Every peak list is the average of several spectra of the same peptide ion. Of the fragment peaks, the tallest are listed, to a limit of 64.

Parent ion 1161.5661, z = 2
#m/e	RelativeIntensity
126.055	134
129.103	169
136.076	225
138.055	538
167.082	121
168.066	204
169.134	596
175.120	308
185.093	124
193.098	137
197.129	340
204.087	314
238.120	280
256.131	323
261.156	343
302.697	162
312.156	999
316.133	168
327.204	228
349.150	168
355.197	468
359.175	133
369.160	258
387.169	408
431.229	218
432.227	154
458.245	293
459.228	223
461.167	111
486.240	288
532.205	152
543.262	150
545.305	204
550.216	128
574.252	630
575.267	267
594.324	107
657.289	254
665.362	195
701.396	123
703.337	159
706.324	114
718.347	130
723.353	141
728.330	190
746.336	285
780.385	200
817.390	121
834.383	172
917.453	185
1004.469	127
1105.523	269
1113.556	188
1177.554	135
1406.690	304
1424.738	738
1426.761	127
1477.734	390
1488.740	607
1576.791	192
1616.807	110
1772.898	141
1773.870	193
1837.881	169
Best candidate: PVDFDTAVASTITSHDAGYINK (confidence 0.99)
Modified residues: none; Chemical formula: C102H156N26O36; Matched intensity: 41%; Source protein: Formate acetyltransferase 1 (pflB, P09373); Residues: 71-92; Taxon: Escherichia coli; Residues the ladder does not order: P1-V2, T6-A7, S10-I12, G18-I20, N21-K22
Interpreted peaks: 129.103: y1-H2O, 136.076: imm Y, 169.134: a2, 197.129: b2, 261.156: y2, 312.156: b3, 431.229: a4, 459.228: b4, 574.252: b5, 594.324: y5, 657.289: b6-H2O, 665.362: y6, 718.347: a7, 728.330: b7-H2O, 746.336: b7, 780.385: y7, 917.453: y8, 1004.469: y9, 1105.523: y10, 1406.690: y13, 1477.734: y14, 1576.791: y15

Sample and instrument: The biological source of the sample is Escherichia coli. Note that fragmentation was by HCD.